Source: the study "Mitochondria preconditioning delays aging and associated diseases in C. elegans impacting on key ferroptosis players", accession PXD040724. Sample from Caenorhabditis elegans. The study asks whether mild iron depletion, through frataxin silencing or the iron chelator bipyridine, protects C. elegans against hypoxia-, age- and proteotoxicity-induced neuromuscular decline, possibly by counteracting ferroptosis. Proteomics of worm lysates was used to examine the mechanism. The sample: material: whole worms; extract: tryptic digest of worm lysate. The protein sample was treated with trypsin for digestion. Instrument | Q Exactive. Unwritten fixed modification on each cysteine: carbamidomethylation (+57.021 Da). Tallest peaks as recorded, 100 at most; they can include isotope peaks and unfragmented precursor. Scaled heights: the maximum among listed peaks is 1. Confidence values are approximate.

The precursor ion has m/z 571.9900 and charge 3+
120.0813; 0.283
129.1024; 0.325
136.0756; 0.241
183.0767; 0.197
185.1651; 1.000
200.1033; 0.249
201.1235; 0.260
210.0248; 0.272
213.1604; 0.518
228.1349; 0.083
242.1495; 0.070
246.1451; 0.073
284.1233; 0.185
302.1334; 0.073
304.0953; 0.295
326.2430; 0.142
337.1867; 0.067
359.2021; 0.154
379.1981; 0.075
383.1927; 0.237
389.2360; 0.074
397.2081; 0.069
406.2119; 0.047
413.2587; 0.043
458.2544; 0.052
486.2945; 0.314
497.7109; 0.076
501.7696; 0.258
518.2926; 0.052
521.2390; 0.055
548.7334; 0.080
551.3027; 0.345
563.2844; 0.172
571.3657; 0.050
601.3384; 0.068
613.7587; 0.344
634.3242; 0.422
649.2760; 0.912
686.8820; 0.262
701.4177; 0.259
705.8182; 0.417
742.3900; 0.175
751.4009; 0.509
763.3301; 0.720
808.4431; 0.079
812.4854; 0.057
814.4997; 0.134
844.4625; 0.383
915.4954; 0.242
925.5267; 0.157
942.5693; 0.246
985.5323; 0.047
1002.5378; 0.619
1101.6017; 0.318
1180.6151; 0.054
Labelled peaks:
844.4625 → y8
915.4954 → y9
458.2544 → y9++
1002.5378 → y10
501.7696 → y10++
1101.6017 → y11
551.3027 → y11++
686.8820 → y14++
751.4009 → y15++
213.1604 → b2
129.1024 → y1-H2O
742.3900 → y15-H2O++
185.1651 → a2
200.1033 → AGA internal
242.1495 → AGL internal
284.1233 → EAT-H2O internal
302.1334 → EAT internal
Possible sequences:
- VLEATVVSAGAGLRNEK (confidence 0.90)
PTMs: none | Molecular formula: C73H128N22O25 | Error: +3.5 ppm | Matched intensity: 43% | Source protein: 10 kDa heat shock protein, mitochondrial (CELE_Y22D7AL.10, Q965Q1) | Residues: 48-64 | Organism: Caenorhabditis elegans | Stretches of unproven order: V1-L2, A4-V6, G10-K17